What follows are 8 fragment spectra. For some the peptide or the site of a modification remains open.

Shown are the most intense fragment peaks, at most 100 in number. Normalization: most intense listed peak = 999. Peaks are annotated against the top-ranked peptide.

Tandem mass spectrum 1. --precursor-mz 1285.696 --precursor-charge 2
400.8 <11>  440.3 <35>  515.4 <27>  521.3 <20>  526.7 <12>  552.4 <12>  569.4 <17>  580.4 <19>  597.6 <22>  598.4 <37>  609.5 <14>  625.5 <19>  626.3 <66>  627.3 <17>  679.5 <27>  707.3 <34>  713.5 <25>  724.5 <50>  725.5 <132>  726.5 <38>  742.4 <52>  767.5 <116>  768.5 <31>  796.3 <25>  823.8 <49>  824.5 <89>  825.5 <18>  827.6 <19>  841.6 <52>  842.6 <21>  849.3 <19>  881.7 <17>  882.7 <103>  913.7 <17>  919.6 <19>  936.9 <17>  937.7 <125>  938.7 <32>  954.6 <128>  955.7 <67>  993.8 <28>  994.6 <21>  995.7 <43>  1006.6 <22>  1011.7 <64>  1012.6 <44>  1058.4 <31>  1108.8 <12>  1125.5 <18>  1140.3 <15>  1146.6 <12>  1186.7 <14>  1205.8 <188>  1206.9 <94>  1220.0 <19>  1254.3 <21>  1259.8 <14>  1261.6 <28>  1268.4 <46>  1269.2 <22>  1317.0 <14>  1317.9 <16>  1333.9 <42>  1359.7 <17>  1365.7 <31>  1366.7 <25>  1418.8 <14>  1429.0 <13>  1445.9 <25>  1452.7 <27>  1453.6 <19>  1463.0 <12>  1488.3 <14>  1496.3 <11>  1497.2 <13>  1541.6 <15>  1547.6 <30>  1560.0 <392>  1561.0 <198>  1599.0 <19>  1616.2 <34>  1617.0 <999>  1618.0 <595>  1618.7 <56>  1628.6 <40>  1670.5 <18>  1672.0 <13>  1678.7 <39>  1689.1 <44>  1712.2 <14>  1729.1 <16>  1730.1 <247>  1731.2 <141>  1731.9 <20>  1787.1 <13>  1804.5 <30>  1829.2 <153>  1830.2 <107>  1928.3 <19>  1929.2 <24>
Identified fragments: 597.6 y5, 767.5 y7 +GL, 882.7 y8 +D, 995.7 y9 +I, 1205.8 y11 +PL, 1333.9 y12 +Q, 1560.0 y14 +PE, 1617.0 y15 +G, 1730.1 y16 +I, 1829.2 y17 +V, 742.4 b6, 841.6 b7 +V, 954.6 b8 +I, 1011.7 b9 +G, 1365.7 b12 +PEQ, 1689.1 b15 +PLI, 440.3 b4-NH3, 626.3 b5-NH3, 724.5 b6-H2O, 725.5 b6-NH3, 824.5 b7-NH3, 937.7 b8-NH3, 627.3 b5-NH3 isotope, 726.5 b6-NH3 isotope, 768.5 y7 isotope, 825.5 b7-NH3 isotope, 842.6 b7 isotope, 938.7 b8-NH3 isotope, 955.7 b8 isotope, 1012.6 b9 isotope, 1206.9 y11 isotope, 1366.7 b12 isotope, 1561.0 y14 isotope, 1618.0 y15 isotope, 1731.2 y16 isotope, 1830.2 y17 isotope
Best candidate: QNVDWVVIGPEQPLIDGLADILR(+10)
Est. probability: 99%

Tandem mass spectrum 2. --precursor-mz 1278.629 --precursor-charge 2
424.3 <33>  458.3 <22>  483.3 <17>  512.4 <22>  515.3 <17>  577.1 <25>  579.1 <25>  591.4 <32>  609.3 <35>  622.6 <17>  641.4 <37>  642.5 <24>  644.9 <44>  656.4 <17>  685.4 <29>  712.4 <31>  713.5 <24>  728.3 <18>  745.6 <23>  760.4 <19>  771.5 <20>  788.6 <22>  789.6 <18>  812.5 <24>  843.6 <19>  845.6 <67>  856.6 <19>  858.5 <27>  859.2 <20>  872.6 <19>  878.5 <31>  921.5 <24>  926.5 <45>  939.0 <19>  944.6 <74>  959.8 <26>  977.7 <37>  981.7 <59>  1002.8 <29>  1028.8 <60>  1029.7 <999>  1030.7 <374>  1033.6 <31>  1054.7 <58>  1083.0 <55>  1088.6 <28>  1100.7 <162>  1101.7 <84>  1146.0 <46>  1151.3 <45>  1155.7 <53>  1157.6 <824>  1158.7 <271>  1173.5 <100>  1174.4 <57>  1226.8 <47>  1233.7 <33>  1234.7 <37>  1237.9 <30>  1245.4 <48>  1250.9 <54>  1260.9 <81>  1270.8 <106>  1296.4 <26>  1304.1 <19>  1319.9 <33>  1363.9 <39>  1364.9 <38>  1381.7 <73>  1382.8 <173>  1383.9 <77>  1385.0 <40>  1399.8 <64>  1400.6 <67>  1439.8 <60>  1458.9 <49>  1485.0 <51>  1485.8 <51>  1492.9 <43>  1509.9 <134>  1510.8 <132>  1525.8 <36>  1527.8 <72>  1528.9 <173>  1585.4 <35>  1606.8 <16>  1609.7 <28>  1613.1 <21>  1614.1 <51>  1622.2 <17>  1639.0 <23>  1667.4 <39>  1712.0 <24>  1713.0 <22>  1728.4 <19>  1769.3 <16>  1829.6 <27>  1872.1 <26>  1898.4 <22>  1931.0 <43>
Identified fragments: 512.4 y4, 641.4 y5 +E, 788.6 y6 +F, 845.6 y7 +G, 1029.7 y9 +PS, 1100.7 y10 +A, 1157.6 y11 +G, 1270.8 y12 +L, 1485.0 y14 +TL, 1613.1 y15 +Q, 944.6 b8, 1173.5 b10 +QT, 1399.8 b12 +LL, 1527.8 b14 +GA, 1712.0 b16 +PS, 771.5 y6-NH3, 812.5 b7-NH3, 926.5 b8-H2O, 1381.7 b12-H2O, 1382.8 b12-NH3, 1439.8 b13-NH3, 1509.9 b14-H2O, 1030.7 y9 isotope, 1101.7 y10 isotope, 1158.7 y11 isotope, 1174.4 b10 isotope, 1400.6 b12 isotope, 1485.8 y14 isotope, 1510.8 b14-H2O isotope, 1713.0 b16 isotope
Best candidate: TQYSFSDDQTLLGAPSGFEITIR(+10)
Est. probability: 99%

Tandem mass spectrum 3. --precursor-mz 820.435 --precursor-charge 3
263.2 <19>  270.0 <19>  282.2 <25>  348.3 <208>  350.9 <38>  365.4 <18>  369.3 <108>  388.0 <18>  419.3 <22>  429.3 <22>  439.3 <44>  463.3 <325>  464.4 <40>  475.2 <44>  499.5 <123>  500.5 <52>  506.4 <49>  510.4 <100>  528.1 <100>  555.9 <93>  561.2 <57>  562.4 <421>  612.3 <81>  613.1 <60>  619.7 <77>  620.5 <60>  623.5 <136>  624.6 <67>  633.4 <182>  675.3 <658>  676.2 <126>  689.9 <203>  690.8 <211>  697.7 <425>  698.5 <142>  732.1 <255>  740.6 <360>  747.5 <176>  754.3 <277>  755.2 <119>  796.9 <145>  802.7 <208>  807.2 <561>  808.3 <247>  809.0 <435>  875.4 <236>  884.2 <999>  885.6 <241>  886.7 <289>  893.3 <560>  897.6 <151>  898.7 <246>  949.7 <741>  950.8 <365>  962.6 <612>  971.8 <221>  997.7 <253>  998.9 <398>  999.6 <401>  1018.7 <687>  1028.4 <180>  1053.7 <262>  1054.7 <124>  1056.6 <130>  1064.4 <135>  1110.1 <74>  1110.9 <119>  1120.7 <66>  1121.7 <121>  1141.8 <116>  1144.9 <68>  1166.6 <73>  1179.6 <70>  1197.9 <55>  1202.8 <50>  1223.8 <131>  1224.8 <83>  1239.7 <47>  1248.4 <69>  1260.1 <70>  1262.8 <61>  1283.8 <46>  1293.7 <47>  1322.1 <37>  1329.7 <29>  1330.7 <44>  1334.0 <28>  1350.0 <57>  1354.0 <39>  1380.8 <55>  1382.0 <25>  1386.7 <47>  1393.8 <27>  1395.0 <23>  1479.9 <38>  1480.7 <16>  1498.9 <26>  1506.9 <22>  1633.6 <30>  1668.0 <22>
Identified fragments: 348.3 y2 +YR(+10), 463.3 y3 +D, 562.4 y4 +V, 875.4 y7 +TVI, 962.6 y8 +S, 1262.8 y11 +NSV, 732.1 y13++ +LS, 898.7 b8, 997.7 b9 +V, 499.5 b9++, 1110.9 b10 +L, 555.9 b10++, 1197.9 b11 +S, 893.3 b17++, 949.7 b18++ +I, 998.9 b19++ +V, 1056.6 b20++ +D, 439.3 b4-NH3, 1380.8 b13-H2O, 1479.9 b14-H2O, 740.6 b14-H2O++, 1668.0 b16-H2O, 884.2 b17-H2O++, 675.3 y5 or y12++, 464.4 y3 isotope, 1382.0 b13-H2O isotope
Best candidate: QLVDEIAEVLSNSVSTVIVDYR(+10)
Est. probability: 99%

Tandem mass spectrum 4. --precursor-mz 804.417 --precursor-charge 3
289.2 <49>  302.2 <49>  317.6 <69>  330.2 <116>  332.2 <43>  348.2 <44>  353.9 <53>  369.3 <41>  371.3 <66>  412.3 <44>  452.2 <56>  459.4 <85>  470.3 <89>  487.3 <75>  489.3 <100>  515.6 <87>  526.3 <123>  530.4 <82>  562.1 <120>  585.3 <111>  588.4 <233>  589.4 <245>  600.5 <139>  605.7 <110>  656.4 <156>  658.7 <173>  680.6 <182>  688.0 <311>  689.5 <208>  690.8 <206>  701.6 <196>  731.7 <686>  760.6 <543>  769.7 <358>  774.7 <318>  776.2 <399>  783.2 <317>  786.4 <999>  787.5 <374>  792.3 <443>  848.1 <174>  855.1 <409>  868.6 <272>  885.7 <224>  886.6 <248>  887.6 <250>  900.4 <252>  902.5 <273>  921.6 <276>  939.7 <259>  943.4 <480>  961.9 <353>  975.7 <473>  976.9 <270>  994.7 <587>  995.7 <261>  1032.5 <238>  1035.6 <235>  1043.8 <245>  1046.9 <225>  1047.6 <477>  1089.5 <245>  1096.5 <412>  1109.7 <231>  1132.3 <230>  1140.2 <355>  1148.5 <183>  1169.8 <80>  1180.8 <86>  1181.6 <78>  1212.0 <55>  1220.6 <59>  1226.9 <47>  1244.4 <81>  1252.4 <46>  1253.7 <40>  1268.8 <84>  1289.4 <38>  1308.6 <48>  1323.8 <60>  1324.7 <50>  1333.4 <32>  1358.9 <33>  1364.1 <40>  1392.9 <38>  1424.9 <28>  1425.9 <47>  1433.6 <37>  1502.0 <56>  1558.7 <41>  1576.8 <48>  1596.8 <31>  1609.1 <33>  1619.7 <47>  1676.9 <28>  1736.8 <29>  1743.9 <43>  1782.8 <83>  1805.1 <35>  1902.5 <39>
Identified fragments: none made
Best candidate: no confident match

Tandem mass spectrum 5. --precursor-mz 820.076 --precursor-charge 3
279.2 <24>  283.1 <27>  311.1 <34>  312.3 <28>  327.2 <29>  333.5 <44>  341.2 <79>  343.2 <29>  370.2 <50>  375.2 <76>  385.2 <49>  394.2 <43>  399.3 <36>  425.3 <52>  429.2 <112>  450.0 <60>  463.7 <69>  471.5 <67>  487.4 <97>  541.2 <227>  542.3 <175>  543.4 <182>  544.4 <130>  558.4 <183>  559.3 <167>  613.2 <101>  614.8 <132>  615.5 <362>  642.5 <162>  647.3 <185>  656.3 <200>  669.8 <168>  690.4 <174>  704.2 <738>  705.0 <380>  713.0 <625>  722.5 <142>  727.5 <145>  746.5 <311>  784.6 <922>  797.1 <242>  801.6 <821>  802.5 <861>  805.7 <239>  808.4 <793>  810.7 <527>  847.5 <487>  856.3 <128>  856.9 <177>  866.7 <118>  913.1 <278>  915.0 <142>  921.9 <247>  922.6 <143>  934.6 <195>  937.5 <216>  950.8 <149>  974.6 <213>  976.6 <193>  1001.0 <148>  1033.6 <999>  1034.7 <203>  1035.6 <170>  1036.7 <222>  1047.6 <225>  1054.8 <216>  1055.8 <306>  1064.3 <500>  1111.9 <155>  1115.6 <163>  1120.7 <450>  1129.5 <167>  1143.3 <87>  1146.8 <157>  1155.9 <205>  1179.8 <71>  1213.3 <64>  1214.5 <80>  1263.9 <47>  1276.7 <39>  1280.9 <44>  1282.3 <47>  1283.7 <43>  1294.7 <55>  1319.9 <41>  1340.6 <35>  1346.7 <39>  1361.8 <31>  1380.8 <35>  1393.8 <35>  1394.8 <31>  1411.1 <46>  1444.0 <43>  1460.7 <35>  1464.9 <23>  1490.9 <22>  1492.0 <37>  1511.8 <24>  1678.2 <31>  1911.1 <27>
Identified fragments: 558.4 y5, 615.5 y6 +G, 746.5 y7 +M, 847.5 y8 +T, 976.6 y9 +E, 1033.6 y10 +G, 1146.8 y11 +L, 341.2 b3 +QPD, 656.3 b12++, 713.0 b13++ +L, 856.3 b16++ +GET, 921.9 b17++ +M, 950.8 b18++ +G, 1064.3 b20++ +NI, 1120.7 b21++ +I, 937.5 b8-NH3, 1036.7 b9-NH3, 1294.7 b12-NH3, 647.3 b12-H2O++, 704.2 b13-H2O++, 797.1 b15-H2O++, 913.1 b17-H2O++, 1111.9 b21-H2O++, 1155.9 b22++ or y22-H2O++, 1034.7 y10 isotope
Best candidate: QPDHYLEAVGSNLGETMGNIIAK selected as M+1
Est. probability: 99%

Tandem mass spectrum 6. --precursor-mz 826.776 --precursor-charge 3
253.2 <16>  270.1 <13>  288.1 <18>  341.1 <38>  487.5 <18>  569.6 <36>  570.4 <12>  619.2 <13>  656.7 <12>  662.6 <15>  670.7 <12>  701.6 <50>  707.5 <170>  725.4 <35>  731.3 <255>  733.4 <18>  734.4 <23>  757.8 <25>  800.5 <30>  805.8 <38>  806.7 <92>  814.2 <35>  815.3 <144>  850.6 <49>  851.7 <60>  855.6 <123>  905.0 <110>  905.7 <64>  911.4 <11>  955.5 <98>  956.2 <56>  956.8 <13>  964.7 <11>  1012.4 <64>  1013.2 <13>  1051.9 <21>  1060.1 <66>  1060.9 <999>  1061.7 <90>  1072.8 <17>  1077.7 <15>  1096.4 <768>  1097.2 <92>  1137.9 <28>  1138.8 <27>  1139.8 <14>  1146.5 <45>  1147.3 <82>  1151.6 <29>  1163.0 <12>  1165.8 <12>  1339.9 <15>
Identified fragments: 855.6 y15++, 905.0 y16++ +V, 955.5 y17++ +T, 1012.4 y18++ +L, 1060.9 y19++ +P, 707.5 y19+++, 1096.4 y20++ +A, 731.3 y20+++, 1146.5 y21++ +T, 341.1 b3-H2O
Best candidate: WTAPLTVDETVYAQSLTDK(+8)PVK(+8)
Est. probability: 90%

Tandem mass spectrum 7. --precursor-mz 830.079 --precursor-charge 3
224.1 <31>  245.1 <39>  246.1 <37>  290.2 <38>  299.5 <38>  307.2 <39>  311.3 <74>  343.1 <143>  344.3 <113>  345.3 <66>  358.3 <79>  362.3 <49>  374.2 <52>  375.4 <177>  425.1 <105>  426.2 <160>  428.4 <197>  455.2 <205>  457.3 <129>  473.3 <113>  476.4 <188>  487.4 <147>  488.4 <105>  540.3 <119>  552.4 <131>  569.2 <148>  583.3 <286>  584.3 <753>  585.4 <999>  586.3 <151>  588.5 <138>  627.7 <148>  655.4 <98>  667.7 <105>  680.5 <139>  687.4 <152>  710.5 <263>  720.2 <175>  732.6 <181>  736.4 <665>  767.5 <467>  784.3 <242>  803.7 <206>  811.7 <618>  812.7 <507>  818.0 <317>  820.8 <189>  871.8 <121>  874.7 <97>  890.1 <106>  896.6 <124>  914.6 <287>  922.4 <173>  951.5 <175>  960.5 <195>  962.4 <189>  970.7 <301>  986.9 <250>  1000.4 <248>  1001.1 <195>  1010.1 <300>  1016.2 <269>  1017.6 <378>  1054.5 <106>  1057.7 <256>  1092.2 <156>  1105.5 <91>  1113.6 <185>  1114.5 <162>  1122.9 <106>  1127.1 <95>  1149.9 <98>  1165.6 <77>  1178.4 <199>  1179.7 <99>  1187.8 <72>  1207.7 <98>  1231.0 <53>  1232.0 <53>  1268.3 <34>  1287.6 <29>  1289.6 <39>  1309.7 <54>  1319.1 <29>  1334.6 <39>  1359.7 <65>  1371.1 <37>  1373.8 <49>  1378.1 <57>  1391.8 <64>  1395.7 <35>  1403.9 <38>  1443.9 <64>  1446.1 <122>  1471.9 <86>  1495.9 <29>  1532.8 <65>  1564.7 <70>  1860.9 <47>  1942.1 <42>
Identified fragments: 375.4 y3 +SLR, 476.4 y4 +T, 710.5 y6 +YA, 767.5 y7 +G, 914.6 y8 +F, 1471.9 y13, 736.4 y13++, 960.5 y17++, 1010.1 y18++ +V, 569.2 b6, 1017.6 b10, 1443.9 b14, 890.1 b17++ +MFG, 1942.1 b18 +Y, 1057.7 b20++ +AT, 358.3 y3-NH3, 896.6 y8-H2O, 552.4 b6-NH3, 1092.2 b21-H2O++
Best candidate: GNAQVVN(deam)AYVPLSEMFGYATSLR
Est. probability: 80%
Runners-up: GN(deam)AQVVNAYVPLSEMFGYATSLR, probability 10%

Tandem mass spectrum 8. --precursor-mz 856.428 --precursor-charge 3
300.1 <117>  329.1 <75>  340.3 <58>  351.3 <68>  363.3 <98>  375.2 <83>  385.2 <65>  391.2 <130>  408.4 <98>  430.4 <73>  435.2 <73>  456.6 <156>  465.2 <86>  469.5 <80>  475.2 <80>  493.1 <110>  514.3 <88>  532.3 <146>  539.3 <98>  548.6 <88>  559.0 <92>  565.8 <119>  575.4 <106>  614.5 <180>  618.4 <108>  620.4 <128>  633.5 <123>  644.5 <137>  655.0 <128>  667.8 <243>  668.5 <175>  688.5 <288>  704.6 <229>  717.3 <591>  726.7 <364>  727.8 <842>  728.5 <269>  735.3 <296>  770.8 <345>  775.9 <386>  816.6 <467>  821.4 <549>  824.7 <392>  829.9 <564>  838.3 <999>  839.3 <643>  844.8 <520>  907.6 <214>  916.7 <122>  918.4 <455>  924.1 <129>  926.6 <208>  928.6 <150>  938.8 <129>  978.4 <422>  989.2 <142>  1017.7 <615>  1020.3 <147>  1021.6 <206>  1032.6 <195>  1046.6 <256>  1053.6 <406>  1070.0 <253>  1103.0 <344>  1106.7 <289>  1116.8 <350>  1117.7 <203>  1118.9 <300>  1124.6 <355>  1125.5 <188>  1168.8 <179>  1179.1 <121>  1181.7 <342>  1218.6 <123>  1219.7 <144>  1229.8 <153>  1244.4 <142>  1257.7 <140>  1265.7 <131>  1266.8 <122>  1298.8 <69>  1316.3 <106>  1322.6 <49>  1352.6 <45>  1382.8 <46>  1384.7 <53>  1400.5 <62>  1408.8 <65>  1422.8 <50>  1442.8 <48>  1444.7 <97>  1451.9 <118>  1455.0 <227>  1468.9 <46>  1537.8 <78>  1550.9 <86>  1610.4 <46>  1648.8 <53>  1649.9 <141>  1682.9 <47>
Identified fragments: 363.3 y3 +TSR, 575.4 y5 +IV, 918.4 y8 +DNN, 1017.7 y9 +V, 1116.8 y10 +V, 559.0 y10++, 1070.0 y20++, 430.4 b4, 1021.6 b10, 1265.7 b12 +DE, 633.5 b12++, 1352.6 b13 +S, 1451.9 b14 +V, 726.7 b14++, 1550.9 b15 +V, 775.9 b15++, 1649.9 b16 +V, 1053.6 b20++, 1103.0 b21++ +V, 816.6 b16-H2O++, 1117.7 y10 isotope, 1266.8 b12 isotope
Best candidate: DLSNAGAH(cam)VVDESVVVDNNIVTSR
Est. probability: 25%
Runners-up: D(cam)LSNAGAHVVDESVVVDNNIVTSR, probability 5%; something else, probability 70%

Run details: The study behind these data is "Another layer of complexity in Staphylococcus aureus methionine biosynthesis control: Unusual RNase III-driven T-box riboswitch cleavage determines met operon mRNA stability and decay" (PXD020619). This sample is of Staphylococcus aureus subsp. aureus str. Newman origin. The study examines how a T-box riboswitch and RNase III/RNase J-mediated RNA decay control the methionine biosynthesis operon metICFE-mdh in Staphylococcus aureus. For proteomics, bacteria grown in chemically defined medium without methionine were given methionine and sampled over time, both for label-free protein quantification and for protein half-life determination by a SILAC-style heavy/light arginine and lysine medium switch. Proteins were proteolysed with trypsin. Fragment m/z values are accurate only to about 0.5.